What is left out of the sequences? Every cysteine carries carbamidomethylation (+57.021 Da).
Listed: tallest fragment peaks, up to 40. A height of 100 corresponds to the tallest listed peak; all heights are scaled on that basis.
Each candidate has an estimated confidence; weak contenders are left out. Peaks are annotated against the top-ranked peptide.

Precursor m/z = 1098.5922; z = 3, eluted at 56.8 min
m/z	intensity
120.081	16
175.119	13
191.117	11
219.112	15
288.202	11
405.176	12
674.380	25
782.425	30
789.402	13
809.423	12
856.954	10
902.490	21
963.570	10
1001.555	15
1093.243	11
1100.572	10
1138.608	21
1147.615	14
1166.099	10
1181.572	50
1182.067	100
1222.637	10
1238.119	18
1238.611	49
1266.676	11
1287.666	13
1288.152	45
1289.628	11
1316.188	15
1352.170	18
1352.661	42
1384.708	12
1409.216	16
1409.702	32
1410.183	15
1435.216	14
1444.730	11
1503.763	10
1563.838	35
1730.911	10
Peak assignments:
m/z 175.119: y1
m/z 288.202: y2
m/z 674.380: y6
m/z 789.402: y7
m/z 902.490: y8
m/z 1001.555: y9
m/z 1138.608: y10
m/z 1266.676: y11
m/z 1563.838: y14
m/z 782.425: y14++
m/z 1166.099: y21++
m/z 1222.637: y22++
m/z 963.570: b8
m/z 809.423: b14++
m/z 1730.911: b15
m/z 1503.763: b27++
m/z 856.954: b15-H2O++
m/z 120.081: immonium F
Potential peptides:
* KVVVTHWLADFSFSLPSIQHVIDSGLELR - very likely
Elemental formula: C153H237N39O42; Bonds covered: 12 of 28; Observed mass: 3292.755 Da; Order taken from the database: K1-W7, A9-S14, P16-I18, S24-E27

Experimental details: The sample material stems from Homo sapiens. The digest was prepared with trypsin. Acquired with HCD fragmentation.